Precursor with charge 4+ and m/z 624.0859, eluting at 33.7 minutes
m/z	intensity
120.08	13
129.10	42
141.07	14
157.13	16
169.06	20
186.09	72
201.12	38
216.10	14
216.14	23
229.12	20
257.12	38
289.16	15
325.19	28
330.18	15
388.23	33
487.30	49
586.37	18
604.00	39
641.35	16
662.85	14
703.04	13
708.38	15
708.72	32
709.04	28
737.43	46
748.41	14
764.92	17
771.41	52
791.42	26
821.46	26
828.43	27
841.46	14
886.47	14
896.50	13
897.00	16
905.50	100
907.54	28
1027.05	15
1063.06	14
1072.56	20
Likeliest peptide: ANALANEPDLNKAFRELQTLHK - 60%
Precursor neutral mass: 2492.314 Da
Peak identities: 905.50 [y15^2+], 604.00 [y15^3+], 1027.05 [y17^2+], 708.72 [y18^3+], 186.09 [b2], 257.12 [b3], 129.10 [y1-H2O], 896.50 [y15-H2O^2+], 169.06 [b2-NH3], 120.08 [immonium F], 897.00 [y15-H2O^2+ iso1]
Apparently also in the isolation window: EVILDKVWGNEVVVGGR (3+), giving 229.12 [b2], 289.16 [y3], 388.23 [y4], 487.30 [y5], 586.37 [y6], 886.47 [y9], 1072.56 [y10]

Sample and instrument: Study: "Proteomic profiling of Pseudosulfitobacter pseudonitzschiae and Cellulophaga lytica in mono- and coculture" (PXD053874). Species listed for the study: Cellulophaga lytica and Pseudosulfitobacter pseudonitzschiae. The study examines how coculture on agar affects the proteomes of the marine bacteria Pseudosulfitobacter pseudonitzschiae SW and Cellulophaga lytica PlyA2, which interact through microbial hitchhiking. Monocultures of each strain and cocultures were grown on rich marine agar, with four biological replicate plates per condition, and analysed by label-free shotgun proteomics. Sample conditions: material: cells from agar colonies; medium: RMAR agar (1.2% agar). The peptides come from proteins digested with trypsin. Instrument: Orbitrap Exploris 480, HCD.